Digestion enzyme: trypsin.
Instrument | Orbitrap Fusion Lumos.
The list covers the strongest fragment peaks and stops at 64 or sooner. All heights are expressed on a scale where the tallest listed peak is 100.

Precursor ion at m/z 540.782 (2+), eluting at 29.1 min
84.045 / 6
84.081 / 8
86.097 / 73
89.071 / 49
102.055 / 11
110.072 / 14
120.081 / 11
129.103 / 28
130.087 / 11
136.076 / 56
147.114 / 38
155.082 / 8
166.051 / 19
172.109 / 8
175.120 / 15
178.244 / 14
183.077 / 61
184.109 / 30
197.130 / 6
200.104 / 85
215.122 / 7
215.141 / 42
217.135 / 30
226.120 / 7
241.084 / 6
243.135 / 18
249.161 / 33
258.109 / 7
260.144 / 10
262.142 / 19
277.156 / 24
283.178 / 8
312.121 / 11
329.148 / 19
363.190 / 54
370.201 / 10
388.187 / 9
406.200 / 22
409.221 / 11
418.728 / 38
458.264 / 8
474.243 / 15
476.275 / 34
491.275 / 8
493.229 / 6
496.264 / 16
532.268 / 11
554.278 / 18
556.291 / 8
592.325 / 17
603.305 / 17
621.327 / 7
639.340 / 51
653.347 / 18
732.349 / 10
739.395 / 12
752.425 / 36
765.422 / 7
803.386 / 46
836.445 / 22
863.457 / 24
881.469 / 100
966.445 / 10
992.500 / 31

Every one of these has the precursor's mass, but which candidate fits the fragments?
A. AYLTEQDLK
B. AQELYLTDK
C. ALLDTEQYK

Candidate B.

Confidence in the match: confident, 99%
Annotated peaks: 84.045 is imm(E-H2O), 84.081 is imm(K-NH3), 86.097 is imm(L/I), 102.055 is imm(E), 129.103 is y1-H2O, 130.087 is y1-NH3, 136.076 is imm(Y), 147.114 is y1, 172.109 is a2, 183.077 is b2-NH3, 197.130 is internal LT-H2O, 200.104 is b2, 215.141 is internal LT, 243.135 is internal EL, 258.109 is internal QE, 262.142 is y2, 312.121 is b3-NH3, 329.148 is b3, 363.190 is y3, 388.187 is internal ELY-H2O, 406.200 is internal ELY, 458.264 is y4-H2O, 476.275 is y4, 496.264 is y8-H2O²⁺, 532.268 is p-NH3²⁺, 621.327 is y5-H2O, 639.340 is y5, 752.425 is y6, 863.457 is y7-H2O, 881.469 is y7, 992.500 is y8-NH3
Apparently also in the isolation window: LYAEAGWNR (2+, m/z 540.27): 175.120 is y1, 277.156 is b2, 603.305 is y5, 732.349 is y6, 803.386 is y7, 966.445 is y8